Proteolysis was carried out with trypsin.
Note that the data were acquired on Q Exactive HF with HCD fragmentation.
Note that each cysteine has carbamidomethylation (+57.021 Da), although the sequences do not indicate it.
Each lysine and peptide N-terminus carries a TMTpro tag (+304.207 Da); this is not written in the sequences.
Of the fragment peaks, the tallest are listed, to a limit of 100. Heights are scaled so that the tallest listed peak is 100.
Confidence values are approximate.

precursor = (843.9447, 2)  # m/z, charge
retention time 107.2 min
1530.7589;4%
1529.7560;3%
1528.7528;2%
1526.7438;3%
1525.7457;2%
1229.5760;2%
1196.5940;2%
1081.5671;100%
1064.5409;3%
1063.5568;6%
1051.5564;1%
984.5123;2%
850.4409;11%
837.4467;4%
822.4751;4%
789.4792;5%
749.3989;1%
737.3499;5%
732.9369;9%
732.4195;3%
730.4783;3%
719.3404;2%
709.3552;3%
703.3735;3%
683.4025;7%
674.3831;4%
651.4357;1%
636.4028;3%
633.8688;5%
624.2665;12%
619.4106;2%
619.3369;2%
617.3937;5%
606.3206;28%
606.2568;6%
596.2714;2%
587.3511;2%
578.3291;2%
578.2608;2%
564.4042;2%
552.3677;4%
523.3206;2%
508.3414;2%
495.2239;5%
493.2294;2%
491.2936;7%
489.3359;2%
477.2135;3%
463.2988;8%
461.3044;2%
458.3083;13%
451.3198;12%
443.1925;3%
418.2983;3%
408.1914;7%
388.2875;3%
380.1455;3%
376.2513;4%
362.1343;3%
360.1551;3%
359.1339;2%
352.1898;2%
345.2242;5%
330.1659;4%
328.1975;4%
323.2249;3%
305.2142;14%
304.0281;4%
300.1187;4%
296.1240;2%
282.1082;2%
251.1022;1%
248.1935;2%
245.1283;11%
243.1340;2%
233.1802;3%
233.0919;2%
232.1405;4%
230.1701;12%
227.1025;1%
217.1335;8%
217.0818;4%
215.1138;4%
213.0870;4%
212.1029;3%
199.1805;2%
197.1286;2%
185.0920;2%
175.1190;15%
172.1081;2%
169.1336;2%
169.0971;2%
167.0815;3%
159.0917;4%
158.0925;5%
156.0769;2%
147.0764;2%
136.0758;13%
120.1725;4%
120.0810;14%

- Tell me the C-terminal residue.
  Arginine, i.e. R.

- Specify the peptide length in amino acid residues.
  A total of 11 residues.

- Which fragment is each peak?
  [(175.1190, "y1 +R"), (232.1405, "y2 +G"), (345.2242, "y3 +L"), (458.3083, "y4 +I"), (587.3511, "y5 +E"), (674.3831, "y6 +S"), (837.4467, "y7 +Y"), (984.5123, "y8 +F"), (1081.5671, "y9 +P"), (1196.5940, "y10 +D"), (491.2936, "b1 +W"), (606.3206, "b2 +D"), (703.3735, "b3 +P"), (850.4409, "b4 +F"), (1229.5760, "b7 +YSE"), (158.0925, "y1-NH3"), (215.1138, "y2-NH3"), (328.1975, "y3-NH3"), (1063.5568, "y9-H2O"), (1064.5409, "y9-NH3"), (463.2988, "a1"), (578.3291, "a2"), (185.0920, "internal-DP-CO"), (213.0870, "internal-DP"), (217.0818, "internal-SE"), (217.1335, "internal-PF-CO"), (233.0919, "internal-YS-H2O"), (243.1340, "internal-EI"), (245.1283, "internal-PF"), (251.1022, "internal-YS"), (330.1659, "internal-SEI"), (360.1551, "internal-DPF"), (362.1343, "internal-YSE-H2O"), (380.1455, "internal-YSE"), (408.1914, "internal-PFY"), (493.2294, "internal-YSEI"), (495.2239, "internal-PFYS"), (624.2665, "internal-PFYSE"), (737.3499, "internal-PFYSEI"), (120.0810, "imm. F"), (136.0758, "imm. Y"), (159.0917, "imm. W"), (305.2142, "whole tag")]

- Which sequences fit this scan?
  1. WDPFYSEILGR, probability 99%

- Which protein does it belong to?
  UDP-glucuronosyltransferase 2B17 (Ugt2b17, P08542), residues 233 to 243 (other genes whose proteins hold it: 2).

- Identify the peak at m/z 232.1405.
  The identity of the m/z 232.1405 peak is y2: the last 2 residues (GR), charge 1+.

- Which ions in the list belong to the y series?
  y1, y2, y3, y4, y5, y6, y7, y8, y9 and y10.

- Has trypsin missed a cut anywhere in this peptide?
  No, none.